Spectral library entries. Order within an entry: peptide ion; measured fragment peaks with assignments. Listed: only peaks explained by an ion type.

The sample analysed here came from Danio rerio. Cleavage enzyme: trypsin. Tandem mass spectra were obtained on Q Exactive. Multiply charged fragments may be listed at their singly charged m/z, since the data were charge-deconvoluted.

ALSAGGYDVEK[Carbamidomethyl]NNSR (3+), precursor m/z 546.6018
102.055: 6 [imm. E]
131.081: 21 [int. SA-CO]
136.076: 37 [imm. Y]
157.133: 100 [a2]
159.076: 13 [int. SA]
173.129: 13 [int. LS-CO]
175.119: 14 [y1]
185.128: 32 [b2]
201.123: 8 [int. LS]
216.098: 7 [int. SAG]
254.150: 7 [b3-H2O]
272.161: 6 [b3]
393.142: 11 [int. GGYD]
490.234: 20 [y4]
675.353: 24 [y5]
804.395: 34 [y6]
886.428: 30 [y7-NH3]
903.461: 37 [y7]
1018.489: 41 [y8]
1181.550: 7 [y9]
1238.567: 14 [y10]
1295.594: 55 [y11]
1366.627: 21 [y12]
1453.659: 57 [y13]
Conf.: probable

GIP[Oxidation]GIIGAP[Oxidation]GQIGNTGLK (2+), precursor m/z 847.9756
129.102: 9 [y1-H2O]
130.086: 4 [y1-NH3]
143.081: 5 [int. P[Oxidation]G-CO]
143.118: 8 [a2]
147.113: 12 [y1]
171.076: 35 [int. P[Oxidation]G]
171.113: 3 [b2]
185.092: 5 [int. AP[Oxidation]]
186.089: 2 [int. GQ]
199.180: 4 [int. II-CO]
227.175: 3 [int. II]
256.165: 18 [a3]
260.197: 3 [y2]
284.160: 55 [b3]
299.137: 6 [int. P[Oxidation]GQ]
313.187: 4 [a4]
341.182: 10 [b4]
397.245: 12 [int. IP[Oxidation]GI]
412.218: 12 [int. P[Oxidation]GQI]
418.266: 3 [y4]
426.272: 14 [a5]
454.265: 20 [b5]
469.242: 2 [int. P[Oxidation]GQIG]
525.303: 12 [int. P[Oxidation]GIIGA]
532.307: 3 [y5]
589.333: 15 [y6]
702.415: 6 [y7]
887.490: 2 [y9]
982.522: 4 [y10-H2O]
1000.539: 100 [y10]
1071.573: 12 [y11]
1111.566: 3 [y12-NH3]
1128.600: 64 [y12]
1241.689: 34 [y13]
1524.839: 27 [y16]
Conf.: probable